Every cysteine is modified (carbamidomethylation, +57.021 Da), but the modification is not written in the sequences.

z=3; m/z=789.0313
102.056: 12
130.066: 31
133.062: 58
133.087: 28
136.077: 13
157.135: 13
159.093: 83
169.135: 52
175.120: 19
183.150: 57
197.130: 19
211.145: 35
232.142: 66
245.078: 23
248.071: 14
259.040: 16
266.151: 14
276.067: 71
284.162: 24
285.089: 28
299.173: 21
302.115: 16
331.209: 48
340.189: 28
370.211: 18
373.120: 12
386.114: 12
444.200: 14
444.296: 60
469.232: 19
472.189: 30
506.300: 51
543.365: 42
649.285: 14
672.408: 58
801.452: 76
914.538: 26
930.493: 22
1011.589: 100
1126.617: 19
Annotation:
E immonium 102.056
Y immonium 136.077
W immonium 159.093
int(PV-CO) 169.135
y1+ 175.120
int(PL-CO) 183.150
int(PV) 197.130
int(PL) 211.145
y2+ 232.142
int(N[+0.9840]E) 245.078
a2+ 248.071
int(PVS-H2O) 266.151
b2+ 276.067
int(PVS) 284.162
int(WD) 302.115
y3+ 331.209
int(PLE) 340.189
b3+ 373.120
y4+ 444.296
int(PLEE) 469.232
b4+ 472.189
y9++ 506.300
y5+ 543.365
int(PVSSYN[+0.9840]) 649.285
y6+ 672.408
y7+ 801.452
y8+ 914.538
y9+ 1011.589
y10+ 1126.617
What it could be: {"DCPVSSYN[+0.9840]EWDPLEEVIVGR": "almost certain, 98%"}
Modifications: deamidation on N8
Molecular formula: C103H153N25O37S
Monoisotopic mass: 2364.0580 Da
Bonds covered: 13 of 19
Observed mass: 2364.072 Da
Order taken from the database: D1-C2, S5-W10

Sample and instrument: In terms of species, the sample is from Homo sapiens. Sample details: method: Q Exactive, LC-MS/MS. The peptides come from proteins digested with trypsin. The method of fragmentation was HCD.